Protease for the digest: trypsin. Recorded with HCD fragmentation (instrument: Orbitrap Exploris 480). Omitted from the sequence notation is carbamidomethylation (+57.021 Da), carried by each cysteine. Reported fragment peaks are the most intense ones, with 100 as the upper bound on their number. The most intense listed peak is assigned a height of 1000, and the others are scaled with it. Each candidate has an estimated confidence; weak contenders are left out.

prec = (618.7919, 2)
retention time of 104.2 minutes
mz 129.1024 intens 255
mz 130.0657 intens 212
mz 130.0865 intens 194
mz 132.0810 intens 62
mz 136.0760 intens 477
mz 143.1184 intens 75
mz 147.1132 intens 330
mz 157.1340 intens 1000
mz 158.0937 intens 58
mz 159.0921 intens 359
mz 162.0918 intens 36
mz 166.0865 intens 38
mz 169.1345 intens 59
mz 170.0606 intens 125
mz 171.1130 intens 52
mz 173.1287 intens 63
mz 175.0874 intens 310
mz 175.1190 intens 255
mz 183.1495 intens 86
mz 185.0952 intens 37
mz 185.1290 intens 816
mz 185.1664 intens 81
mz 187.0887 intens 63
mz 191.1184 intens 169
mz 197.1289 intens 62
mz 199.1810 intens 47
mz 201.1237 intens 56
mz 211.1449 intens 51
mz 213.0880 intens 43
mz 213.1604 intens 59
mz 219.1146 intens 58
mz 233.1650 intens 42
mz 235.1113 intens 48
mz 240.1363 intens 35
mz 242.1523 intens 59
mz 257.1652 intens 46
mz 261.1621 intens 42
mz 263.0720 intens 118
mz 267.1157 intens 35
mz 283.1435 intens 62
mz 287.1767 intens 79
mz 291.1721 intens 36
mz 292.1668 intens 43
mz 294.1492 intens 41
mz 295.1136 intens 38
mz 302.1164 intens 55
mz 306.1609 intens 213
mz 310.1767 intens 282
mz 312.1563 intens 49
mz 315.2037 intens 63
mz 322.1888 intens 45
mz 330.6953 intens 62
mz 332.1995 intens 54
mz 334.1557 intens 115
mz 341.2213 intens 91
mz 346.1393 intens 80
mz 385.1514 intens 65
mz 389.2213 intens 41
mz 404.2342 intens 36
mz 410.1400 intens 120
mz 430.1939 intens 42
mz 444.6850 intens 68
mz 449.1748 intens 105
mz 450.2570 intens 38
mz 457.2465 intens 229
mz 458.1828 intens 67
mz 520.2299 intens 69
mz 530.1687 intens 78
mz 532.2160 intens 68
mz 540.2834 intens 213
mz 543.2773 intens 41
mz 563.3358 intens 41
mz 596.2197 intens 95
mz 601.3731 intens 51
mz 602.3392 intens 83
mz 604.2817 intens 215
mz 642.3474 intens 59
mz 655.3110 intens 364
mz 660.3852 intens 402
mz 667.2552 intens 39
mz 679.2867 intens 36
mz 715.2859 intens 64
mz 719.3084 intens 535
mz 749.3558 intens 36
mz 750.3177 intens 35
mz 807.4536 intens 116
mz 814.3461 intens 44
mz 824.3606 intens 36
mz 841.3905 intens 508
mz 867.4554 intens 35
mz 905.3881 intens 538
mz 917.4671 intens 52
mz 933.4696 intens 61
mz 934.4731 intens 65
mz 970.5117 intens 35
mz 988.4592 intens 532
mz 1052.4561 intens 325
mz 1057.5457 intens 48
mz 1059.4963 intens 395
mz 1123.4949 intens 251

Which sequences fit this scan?
- IAFWDM[Oxidation]FYK	99%

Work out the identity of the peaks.
129.1024  y1-H2O+
130.0865  y1-NH3+
136.0760  Imm-Y
147.1132  y1+
157.1340  a2+
159.0921  Imm-W
185.1290  b2+
191.1184  internal AF-CO
219.1146  internal AF
263.0720  internal DM[Oxidation]
267.1157  internal M[Oxidation]F-CO
292.1668  y2-H2O+
295.1136  internal M[Oxidation]F
302.1164  internal WD
306.1609  internal FW-CO
310.1767  y2+
332.1995  b3+
334.1557  internal FW
410.1400  internal DM[Oxidation]F
444.6850  y6-NH3++
457.2465  y3+
540.2834  y4-CH4SO+
596.2197  internal FWDM[Oxidation]
604.2817  y4+
655.3110  y5-CH4SO+
719.3084  y5+
841.3905  y6-CH4SO+
905.3881  y6+
988.4592  y7-CH4SO+
1052.4561  y7+
1059.4963  y8-CH4SO+
1123.4949  y8+

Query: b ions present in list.
b2 and b3.

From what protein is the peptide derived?
Carboxylic ester hydrolase (101737366, A0A8R1WMJ4), residues 518 to 526.

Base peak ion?
m/z 157.1340: a2+, the first 2 residues (IA), charge 1+, minus CO.

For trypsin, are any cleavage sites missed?
No, none.